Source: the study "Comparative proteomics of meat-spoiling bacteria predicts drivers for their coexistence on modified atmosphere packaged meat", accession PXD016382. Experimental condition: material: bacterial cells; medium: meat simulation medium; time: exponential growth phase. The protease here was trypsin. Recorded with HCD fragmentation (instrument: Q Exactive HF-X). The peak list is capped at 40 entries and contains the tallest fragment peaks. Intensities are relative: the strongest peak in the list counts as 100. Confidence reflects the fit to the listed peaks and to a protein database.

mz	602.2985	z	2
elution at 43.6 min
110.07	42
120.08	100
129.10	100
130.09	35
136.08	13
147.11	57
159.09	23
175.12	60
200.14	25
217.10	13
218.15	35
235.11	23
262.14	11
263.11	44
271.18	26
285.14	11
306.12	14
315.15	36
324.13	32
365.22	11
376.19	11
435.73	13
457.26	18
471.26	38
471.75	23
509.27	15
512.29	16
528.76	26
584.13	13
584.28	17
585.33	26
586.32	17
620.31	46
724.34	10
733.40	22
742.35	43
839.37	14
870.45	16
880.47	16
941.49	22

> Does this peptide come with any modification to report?
No modification to report.

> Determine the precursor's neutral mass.
M = (m/z − 1.00728) × 2 = 1202.582 Da.

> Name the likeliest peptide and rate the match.
FDAKDDFFAK - very strong

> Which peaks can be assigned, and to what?
imm. F 120.08, y1-H2O 129.10, y1-NH3 130.09, y1 147.11, y2-H2O 200.14, y2 218.15, a2 235.11, b2 263.11, y3 365.22, y7(2+) 435.73, y4 512.29, y9(2+) 528.76, y6-H2O 724.34, y6 742.35, b7 839.37, y7 870.45, y8 941.49

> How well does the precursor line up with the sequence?
From the calculated m/z, 602.2877, an error of +18.0 ppm follows.

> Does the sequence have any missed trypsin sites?
Cleavage did not occur after K4; the total is 1.

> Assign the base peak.
m/z 120.08 is assigned as imm. F, that is, the immonium ion of phenylalanine.

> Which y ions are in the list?
y1, y2, y3, y4, y6, y7, y8 and y9.